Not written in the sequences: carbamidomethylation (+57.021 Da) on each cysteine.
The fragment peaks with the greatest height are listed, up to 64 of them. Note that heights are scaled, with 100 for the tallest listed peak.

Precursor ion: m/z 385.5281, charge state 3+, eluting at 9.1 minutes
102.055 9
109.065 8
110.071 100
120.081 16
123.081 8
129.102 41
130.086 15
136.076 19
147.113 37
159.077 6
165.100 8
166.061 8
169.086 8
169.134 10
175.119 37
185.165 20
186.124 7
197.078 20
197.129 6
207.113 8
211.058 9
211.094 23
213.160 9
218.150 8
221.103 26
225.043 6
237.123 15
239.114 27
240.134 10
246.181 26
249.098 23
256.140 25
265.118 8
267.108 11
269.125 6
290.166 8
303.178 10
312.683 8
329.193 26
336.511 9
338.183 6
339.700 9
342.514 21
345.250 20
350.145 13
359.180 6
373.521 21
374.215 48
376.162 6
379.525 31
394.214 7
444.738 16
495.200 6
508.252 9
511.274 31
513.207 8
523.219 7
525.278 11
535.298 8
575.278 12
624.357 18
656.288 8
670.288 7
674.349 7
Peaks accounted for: 102.055 a1, 110.071 immonium H, 136.076 immonium Y, 175.119 y1, 237.123 internal-TY-CO, 239.114 a2, 249.098 b2-H2O, 256.140 y4^2, 265.118 internal-TY, 267.108 b2, 303.178 y2, 312.683 y5^2, 342.514 y8^3, 350.145 b3-H2O, 374.215 y3, 379.525 p-H2O^3, 394.214 y6^2, 444.738 y7^2, 511.274 y4, 513.207 b4-H2O, 624.357 y5
Call: EHTYLHAQR - confident, 99%
Backbone bonds with an ion: 8 of 8 | Observed mass: 1153.562 Da

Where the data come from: Proteolytic enzyme: trypsin. Spectra from Orbitrap Exploris 480, fragmentation method HCD.